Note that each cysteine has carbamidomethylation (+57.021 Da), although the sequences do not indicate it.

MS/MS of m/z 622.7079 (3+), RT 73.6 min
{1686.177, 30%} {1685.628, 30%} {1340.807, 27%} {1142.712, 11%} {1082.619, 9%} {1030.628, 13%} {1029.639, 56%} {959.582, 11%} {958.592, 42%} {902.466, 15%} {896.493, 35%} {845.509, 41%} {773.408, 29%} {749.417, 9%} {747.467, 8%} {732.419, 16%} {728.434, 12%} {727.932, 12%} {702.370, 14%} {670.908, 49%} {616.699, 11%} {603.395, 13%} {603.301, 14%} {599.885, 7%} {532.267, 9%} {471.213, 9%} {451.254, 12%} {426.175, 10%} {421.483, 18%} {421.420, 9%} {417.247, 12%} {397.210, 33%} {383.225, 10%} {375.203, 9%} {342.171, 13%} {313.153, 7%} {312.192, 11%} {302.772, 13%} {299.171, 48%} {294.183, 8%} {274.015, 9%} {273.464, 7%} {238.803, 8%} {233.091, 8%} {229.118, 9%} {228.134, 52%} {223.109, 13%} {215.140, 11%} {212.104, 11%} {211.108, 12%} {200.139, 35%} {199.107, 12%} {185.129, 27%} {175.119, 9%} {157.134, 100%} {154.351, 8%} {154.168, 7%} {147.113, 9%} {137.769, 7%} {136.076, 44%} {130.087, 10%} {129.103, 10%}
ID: ALNLNPTLALIEKLGGTK
Estimated confidence: very high, 99%
Could also be: none in contention
Monoisotopic mass: 1865.0986 Da
Precursor mass error: +1.8 ppm
Share of listed intensity explained: 48%
Backbone bonds with an ion: 10 of 17
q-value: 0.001
Order taken from the database: A1-L2, P6-T7, E12-T17
Annotation: 129.103 (y1-H2O), 130.087 (y1-NH3), 147.113 (y1), 157.134 (a2), 185.129 (b2), 228.134 (int LGG), 294.183 (int PTL-H2O), 299.171 (b3), 312.192 (int PTL), 616.699 (precursor-H2O^3), 670.908 (y13^2), 727.932 (y14^2), 728.434 (y14^2+i), 732.419 (y7), 845.509 (y8), 958.592 (y9), 1029.639 (y10), 1142.712 (y11), 1340.807 (y13)

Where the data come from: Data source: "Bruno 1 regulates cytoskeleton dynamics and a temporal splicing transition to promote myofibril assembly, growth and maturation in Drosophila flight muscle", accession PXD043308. This sample is of Drosophila melanogaster origin. Conditions of this sample: material: flight muscle. The peptides come from proteins digested with trypsin. Instrument: Q Exactive HF; fragmentation: HCD.